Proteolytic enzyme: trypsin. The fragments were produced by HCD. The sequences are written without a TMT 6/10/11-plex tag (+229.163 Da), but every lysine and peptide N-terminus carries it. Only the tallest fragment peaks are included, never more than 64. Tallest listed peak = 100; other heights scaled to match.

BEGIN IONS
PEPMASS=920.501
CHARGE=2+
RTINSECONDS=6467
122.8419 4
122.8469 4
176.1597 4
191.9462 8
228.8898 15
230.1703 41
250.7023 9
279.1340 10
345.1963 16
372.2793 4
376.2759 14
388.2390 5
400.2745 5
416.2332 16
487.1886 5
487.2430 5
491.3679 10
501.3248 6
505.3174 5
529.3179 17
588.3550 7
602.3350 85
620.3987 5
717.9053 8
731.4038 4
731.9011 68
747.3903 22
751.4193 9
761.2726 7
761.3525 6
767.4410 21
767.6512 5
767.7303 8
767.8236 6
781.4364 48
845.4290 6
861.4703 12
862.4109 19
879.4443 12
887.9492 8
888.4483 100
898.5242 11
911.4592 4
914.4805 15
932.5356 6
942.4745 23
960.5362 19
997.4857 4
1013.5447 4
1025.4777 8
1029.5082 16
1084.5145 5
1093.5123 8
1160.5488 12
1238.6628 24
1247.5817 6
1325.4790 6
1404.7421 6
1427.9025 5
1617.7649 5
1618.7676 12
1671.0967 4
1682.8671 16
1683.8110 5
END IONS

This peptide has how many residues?
The peptide has 12 residues.

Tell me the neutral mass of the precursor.
Subtract 1.00728 from the m/z and multiply the result by 2: 1838.987 Da.

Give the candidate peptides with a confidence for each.
GLSDPQDYKVPY (confidence 98%)

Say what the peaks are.
cleaved tag: 230.1703
y2: 279.1340
a2: 372.2793
b2: 400.2745
b4: 602.3350
int YKV: 620.3987
b9++: 731.9011
b10++: 781.4364
int PQDYK: 861.4703
y5: 898.5242
a7: 914.4805
b7: 942.4745
int PQDYKV: 960.5362
y6: 1013.5447
y8: 1238.6628

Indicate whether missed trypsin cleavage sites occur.
Count: 1. Location: after K9.

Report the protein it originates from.
XRE family transcriptional regulator (E6L36_09860, A0AB74IDE8), residues 123 to 134.